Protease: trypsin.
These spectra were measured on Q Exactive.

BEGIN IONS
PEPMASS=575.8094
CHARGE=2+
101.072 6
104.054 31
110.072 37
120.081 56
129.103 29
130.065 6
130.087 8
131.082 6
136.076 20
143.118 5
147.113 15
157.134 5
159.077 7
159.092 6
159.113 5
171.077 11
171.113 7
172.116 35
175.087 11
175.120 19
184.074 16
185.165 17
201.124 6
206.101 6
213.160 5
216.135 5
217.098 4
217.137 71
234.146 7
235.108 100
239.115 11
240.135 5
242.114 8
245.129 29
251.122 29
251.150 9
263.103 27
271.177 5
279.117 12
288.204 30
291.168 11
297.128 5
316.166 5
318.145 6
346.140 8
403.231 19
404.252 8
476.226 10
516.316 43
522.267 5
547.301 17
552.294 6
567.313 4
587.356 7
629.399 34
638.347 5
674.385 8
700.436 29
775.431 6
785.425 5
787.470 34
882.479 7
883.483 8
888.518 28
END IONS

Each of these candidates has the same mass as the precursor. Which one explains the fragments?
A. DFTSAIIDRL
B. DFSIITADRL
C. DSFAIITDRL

Answer: A
The matched b and y ions number 8 for A, 4 for B and 2 for C.

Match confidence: 99%
Marked peaks:
288.20: y2
403.23: y3
516.32: y4
629.40: y5
700.44: y6
787.47: y7
888.52: y8
263.10: b2
271.18: y2-NH3
346.14: b3-H2O
235.11: a2
120.08: imm(F)